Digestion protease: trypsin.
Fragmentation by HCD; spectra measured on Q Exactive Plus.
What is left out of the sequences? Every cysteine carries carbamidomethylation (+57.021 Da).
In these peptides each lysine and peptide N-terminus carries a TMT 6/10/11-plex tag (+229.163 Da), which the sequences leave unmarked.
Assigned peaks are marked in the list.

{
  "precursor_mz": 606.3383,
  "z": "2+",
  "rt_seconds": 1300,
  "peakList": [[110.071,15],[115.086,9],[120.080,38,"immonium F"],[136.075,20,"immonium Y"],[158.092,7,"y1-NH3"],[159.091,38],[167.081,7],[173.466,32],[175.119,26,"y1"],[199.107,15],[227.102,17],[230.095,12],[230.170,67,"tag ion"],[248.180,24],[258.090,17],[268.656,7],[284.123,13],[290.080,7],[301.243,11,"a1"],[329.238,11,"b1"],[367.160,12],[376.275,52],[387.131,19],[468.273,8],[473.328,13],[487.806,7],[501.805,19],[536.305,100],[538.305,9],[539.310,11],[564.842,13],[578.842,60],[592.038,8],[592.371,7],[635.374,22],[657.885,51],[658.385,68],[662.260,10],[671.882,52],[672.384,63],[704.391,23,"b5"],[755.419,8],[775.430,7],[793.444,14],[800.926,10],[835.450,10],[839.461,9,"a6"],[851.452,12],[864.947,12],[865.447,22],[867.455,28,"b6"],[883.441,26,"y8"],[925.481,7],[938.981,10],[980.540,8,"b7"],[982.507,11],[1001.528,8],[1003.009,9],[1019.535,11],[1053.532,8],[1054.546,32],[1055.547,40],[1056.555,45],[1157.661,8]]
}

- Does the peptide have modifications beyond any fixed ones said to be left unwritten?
  No.

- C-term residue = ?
  R = arginine.

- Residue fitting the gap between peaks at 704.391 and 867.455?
  The peaks are 163.064 apart, matching tyrosine (Y) with residue mass 163.063.

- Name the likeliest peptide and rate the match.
  VGNFGYIGR
Probability: 0.99
Close rivals: none

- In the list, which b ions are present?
  b1, b5, b6 and b7.

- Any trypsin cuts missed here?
  It has none.

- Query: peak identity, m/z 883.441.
  Ion y8 is the peak at m/z 883.441: the last 8 residues (GNFGYIGR), charge 1+.

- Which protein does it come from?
  carbonic anhydrase (CTHT_0041610, G0SAA8, Chaetomium thermophilum), residues 40 to 48.